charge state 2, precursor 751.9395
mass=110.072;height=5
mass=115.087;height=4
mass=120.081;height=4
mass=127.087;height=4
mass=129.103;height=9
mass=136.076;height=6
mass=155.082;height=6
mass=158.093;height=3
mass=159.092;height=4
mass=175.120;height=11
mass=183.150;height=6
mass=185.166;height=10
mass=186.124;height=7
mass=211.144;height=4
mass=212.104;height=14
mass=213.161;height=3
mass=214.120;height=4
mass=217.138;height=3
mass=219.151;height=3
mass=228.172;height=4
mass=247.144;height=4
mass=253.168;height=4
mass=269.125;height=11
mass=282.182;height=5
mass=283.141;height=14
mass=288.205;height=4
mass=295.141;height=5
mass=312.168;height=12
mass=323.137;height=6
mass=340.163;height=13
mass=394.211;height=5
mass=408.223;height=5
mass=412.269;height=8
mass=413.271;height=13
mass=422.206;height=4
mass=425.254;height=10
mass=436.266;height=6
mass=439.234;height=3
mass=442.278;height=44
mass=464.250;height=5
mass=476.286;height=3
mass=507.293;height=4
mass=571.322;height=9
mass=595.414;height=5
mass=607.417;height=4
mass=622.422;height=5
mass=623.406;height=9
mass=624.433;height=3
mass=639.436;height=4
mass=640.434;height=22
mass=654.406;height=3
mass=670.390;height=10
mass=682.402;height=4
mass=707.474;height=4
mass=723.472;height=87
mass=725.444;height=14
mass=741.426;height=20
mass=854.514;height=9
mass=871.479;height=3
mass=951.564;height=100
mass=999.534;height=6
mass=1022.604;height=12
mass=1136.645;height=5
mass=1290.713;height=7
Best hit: LVGPNAPIAVEPGLR, probability 99%
Modified residues: none
Elemental formula: C68H115N19O19
Calculated mass: 1501.8617 Da
Mass error: +1.9 ppm
Explained intensity: 53%
Bond coverage: 11 of 14
Taxon: Neurospora crassa
Measured neutral mass: 1501.864 Da
Specificity: one end was not made by the enzyme
Annotated peaks:
175.120  y1
288.205  y2
442.278  y4
571.322  y5
670.390  y6
741.426  y7
854.514  y8
951.564  y9
476.286  y9(2+)
1022.604  y10
1136.645  y11
1290.713  y13
213.161  b2
158.093  y1-17
425.254  y4-17
464.250  b5-17
185.166  a2
127.087  int GP-28
155.082  int GP
183.150  int PI-28
211.144  int PI
212.104  int PN
269.125  int GPN
282.182  int API
283.141  int PNA
340.163  int GPNA

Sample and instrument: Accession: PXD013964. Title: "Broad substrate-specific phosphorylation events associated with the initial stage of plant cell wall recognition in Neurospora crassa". Sample organism: Neurospora crassa. Recorded for this sample: strain: FGSC 2489; genotype: wild type; medium: Vogel's salts, pre-grown on 2% sucrose; treatment: D-xylose; dose: 2 mM; time: 2 minute. The peptides come from proteins digested with trypsin. Measurements were performed with Q Exactive as the instrument.